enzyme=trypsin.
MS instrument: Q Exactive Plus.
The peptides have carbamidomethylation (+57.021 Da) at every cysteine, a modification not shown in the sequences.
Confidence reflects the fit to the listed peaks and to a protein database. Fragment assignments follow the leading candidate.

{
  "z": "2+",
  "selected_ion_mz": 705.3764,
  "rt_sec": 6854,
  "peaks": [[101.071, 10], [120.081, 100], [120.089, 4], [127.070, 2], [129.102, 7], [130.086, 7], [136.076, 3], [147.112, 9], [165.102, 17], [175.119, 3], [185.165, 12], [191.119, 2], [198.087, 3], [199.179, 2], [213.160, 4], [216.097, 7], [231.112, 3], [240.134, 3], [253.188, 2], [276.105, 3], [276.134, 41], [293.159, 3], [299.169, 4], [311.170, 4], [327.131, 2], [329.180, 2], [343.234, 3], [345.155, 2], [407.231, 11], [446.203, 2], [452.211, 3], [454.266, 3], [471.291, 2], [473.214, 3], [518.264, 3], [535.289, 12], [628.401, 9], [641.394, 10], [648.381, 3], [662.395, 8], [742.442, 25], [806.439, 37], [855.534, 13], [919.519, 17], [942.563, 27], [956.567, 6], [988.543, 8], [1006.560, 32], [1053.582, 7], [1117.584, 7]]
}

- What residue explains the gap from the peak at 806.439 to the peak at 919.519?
  With a residue mass of 113.084, leucine or isoleucine (L/I) matches the gap of 113.080.

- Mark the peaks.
  147.112 y(1); 407.231 y(3); 535.289 y(4); 648.381 y(5); 806.439 y(7); 919.519 y(8); 1006.560 y(9); 276.134 b(3); 129.102 y(1)-18; 130.086 y(1)-17; 343.234 y(3)-64; 471.291 y(4)-64; 518.264 y(4)-17; 641.394 y(6)-64; 742.442 y(7)-64; 942.563 y(9)-64; 988.543 y(9)-18; 1117.584 y(10)-17; 473.214 b(5)-18; 101.071 a(2); 198.087 int(QS-18); 216.097 int(QS); 299.169 int(GLQ); 311.170 int(QSL-18); 329.180 int(QSL); 446.203 int(GLQM[Oxidation]); 120.081 F immonium

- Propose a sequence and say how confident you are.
  GAFQSLTGLQM[Oxidation]LK 0.99

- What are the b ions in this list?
  b3.

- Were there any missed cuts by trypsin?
  No, none.